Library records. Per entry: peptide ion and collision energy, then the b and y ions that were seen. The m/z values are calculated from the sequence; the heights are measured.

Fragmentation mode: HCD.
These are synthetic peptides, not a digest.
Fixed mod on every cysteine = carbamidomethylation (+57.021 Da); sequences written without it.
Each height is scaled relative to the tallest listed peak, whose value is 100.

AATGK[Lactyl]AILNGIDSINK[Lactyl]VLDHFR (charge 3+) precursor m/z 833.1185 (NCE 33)
143.081|23 b2
175.119|24 y1
244.129|17 b3
301.151|5 b4
322.187|27 y2
343.198|3 b7^2
344.182|1 y5^2
393.716|2 y6^2
459.246|96 y3
485.272|3 b10^2
493.775|4 y7^2
501.267|25 b5
550.796|10 y8^2
572.304|22 b6
574.273|49 y4
607.338|4 y9^2
642.843|1 b13^2
650.854|14 y10^2
685.388|13 b7
687.357|72 y5
708.367|15 y11^2
756.407|3 b15^2
764.910|6 y12^2
786.426|63 y6
793.420|27 y13^2
798.472|3 b8
850.442|37 y14^2
906.984|44 y15^2
963.526|20 y16^2
969.536|6 b10
986.542|33 y7
999.044|24 y17^2
1099.102|3 y18^2
1100.585|100 y8
1127.613|8 y19^2
1178.137|1 y20^2
1197.647|2 b12
1213.656|24 y21^2
1213.669|24 y9
1284.679|4 b13
1300.701|45 y10
1415.728|74 y11
1511.806|2 b15
1528.812|9 y12
1585.833|20 y13
1699.876|16 y14
1812.960|7 y15

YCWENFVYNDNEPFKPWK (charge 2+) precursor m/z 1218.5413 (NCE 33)
147.113|9 y1
324.101|82 b2
333.192|27 y2
430.245|100 y3
510.181|14 b3
558.340|19 y4
639.223|11 b4
753.266|7 b5
802.461|58 y6
900.334|16 b6
931.504|8 y7
999.403|4 b7
1045.547|13 y8
1160.573|13 y9
1274.616|20 y10
1437.680|35 y11
1536.748|22 y12
1683.817|9 y13

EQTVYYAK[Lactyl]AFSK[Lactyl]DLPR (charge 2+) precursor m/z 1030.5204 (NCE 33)
175.119|44 y1
258.108|30 b2
272.172|52 y2
359.156|22 b3
385.256|70 y3
500.283|16 y4
621.288|7 b5
700.399|14 y5
787.431|35 y6
838.396|11 b13^2
934.499|52 y7
1005.536|100 y8
1205.652|88 y9
1276.690|96 y10
1439.753|99 y11
1602.816|96 y12
1701.885|13 y13

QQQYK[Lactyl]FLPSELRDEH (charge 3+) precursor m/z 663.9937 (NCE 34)
156.077|12 y1
257.124|9 b2
285.119|5 y2
374.685|2 b5^2
385.183|3 b3
400.146|2 y3
443.207|3 y7^2
491.733|49 y8^2
548.275|8 y9^2
556.247|2 y4
621.809|2 y10^2
661.325|1 b10^2
669.331|9 y5
721.867|2 y11^2
748.362|5 b5
803.399|2 y12^2
867.428|1 y13^2
885.406|15 y7
895.431|4 b6
931.458|3 y14^2
982.459|100 y8
1095.543|11 y9
1242.611|8 y10
1442.727|2 y11

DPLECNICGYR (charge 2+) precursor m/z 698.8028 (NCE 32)
175.119|97 y1
213.087|77 b2
326.171|36 b3
338.182|16 y2
395.204|32 y3
455.214|35 b4
471.700|6 y7^2
536.221|6 y8^2
555.234|34 y4
615.244|7 b5
641.289|26 y10^2
668.318|44 y5
729.287|2 b6
782.361|36 y6
842.371|4 b7
942.392|100 y7
1002.402|2 b8
1071.435|83 y8
1184.519|21 y9

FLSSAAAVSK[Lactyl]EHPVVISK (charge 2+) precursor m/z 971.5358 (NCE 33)
147.113|14 y1
234.145|51 y2
261.160|50 b2
347.229|45 y3
348.192|20 b3
435.224|3 b4
446.297|22 y4
506.261|10 b5
545.366|6 y5
577.298|10 b6
598.338|4 y10^2
642.419|97 y6
647.872|4 y11^2
648.335|11 b7
683.390|4 y12^2
718.909|5 y13^2
747.404|6 b8
754.428|3 y14^2
779.477|32 y7
841.460|11 y16^2
908.520|19 y8
1108.636|26 y9
1163.594|3 b11
1195.668|100 y10
1294.737|58 y11
1300.653|14 b12
1365.774|63 y12
1436.811|54 y13
1496.774|7 b14
1507.848|13 y14
1594.880|13 y15
1595.843|14 b15
1681.912|23 y16
1708.927|7 b16

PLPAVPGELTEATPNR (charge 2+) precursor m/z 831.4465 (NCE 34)
175.119|8 y1
211.144|10 b2
308.197|3 b3
379.234|13 b4
386.215|2 y3
478.302|4 b5
487.262|2 y4
558.299|4 y5
592.799|11 y11^2
642.333|2 y12^2
687.342|2 y6
726.378|2 y14^2
788.390|5 y7
901.474|5 y8
1030.516|2 y9
1087.538|7 y10
1184.591|100 y11
1283.659|5 y12
1354.696|2 y13
1451.749|11 y14

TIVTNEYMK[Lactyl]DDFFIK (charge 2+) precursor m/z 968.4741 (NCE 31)
147.113|18 y1
215.139|100 b2
260.197|11 y2
314.207|16 b3
407.265|10 y3
415.255|9 b4
529.298|5 b5
554.334|16 y4
558.276|9 y8^2
658.341|4 b6
669.361|5 y5
784.388|9 y6
821.404|3 b7
861.408|1 y13^2
895.421|1 b14^2
952.444|2 b8
984.504|13 y7
1115.544|24 y8
1152.561|4 b9
1278.608|14 y9
1407.650|1 y10
1521.693|16 y11
1622.741|8 y12
1721.809|5 y13

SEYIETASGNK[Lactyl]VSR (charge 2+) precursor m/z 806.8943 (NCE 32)
175.119|25 y1
217.082|72 b2
262.151|15 y2
361.219|9 y3
380.145|100 b3
410.220|2 y7^2
493.229|16 b4
561.336|6 y4
622.272|1 b5
675.378|4 y5
698.857|9 y12^2
723.320|1 b6
732.400|25 y6
763.378|1 y13^2
794.357|2 b7
819.432|70 y7
890.469|35 y8
991.517|88 y9
1120.559|83 y10
1233.643|11 y11
1396.707|11 y12

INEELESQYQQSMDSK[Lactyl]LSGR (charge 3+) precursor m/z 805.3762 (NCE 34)
175.119|39 y1
228.134|27 b2
232.140|34 y2
319.172|53 y3
357.177|22 b3
360.206|2 y6^2
432.257|49 y4
486.219|35 b4
599.304|11 b5
632.373|19 y5
719.405|65 y6
728.346|15 b6
815.378|5 b7
834.432|85 y7
943.437|8 b8
965.472|54 y8
1052.504|100 y9
1106.500|4 b9
1180.563|47 y10
1308.621|17 y11
1471.685|12 y12

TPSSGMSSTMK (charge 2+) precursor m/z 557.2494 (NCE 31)
147.113|54 y1
199.108|47 b2
277.136|1 y5^2
278.153|13 y2
286.140|11 b3
371.167|2 y7^2
373.172|4 b4
379.201|4 y3
414.683|1 y8^2
430.193|3 b5
458.199|5 y9^2
466.233|9 y4
506.726|100 y10^2
553.265|28 y5
561.234|1 b6
648.266|4 b7
684.305|6 y6
741.327|33 y7
828.359|38 y8
836.345|2 b9
915.391|79 y9
1012.444|3 y10

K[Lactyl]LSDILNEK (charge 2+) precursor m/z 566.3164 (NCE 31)
147.113|21 y1
276.155|12 y2
314.207|32 b2
390.198|29 y3
401.239|17 b3
428.742|1 b7^2
466.258|1 y8^2
493.264|3 b8^2
503.282|24 y4
516.266|15 b4
616.366|24 y5
629.350|6 b5
731.393|16 y6
742.435|2 b6
818.425|100 y7
931.509|27 y8

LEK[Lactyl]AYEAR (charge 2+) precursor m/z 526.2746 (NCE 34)
175.119|16 y1
243.134|16 b2
246.156|35 y2
375.199|15 y3
405.211|11 y6^2
443.250|15 b3
469.733|1 y7^2
514.287|2 b4
538.262|51 y4
609.299|100 y5
806.393|1 b6
809.415|98 y6
938.458|36 y7

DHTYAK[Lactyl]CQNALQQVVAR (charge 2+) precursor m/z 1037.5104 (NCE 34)
175.119|27 y1
246.156|16 y2
253.093|100 b2
345.224|22 y3
354.141|50 b3
444.293|11 y4
517.204|18 b4
572.352|9 y5
588.241|25 b5
700.410|23 y6
788.357|18 b6
813.494|15 y7
884.531|18 y8
950.455|6 b16^2
998.574|26 y9
1126.633|22 y10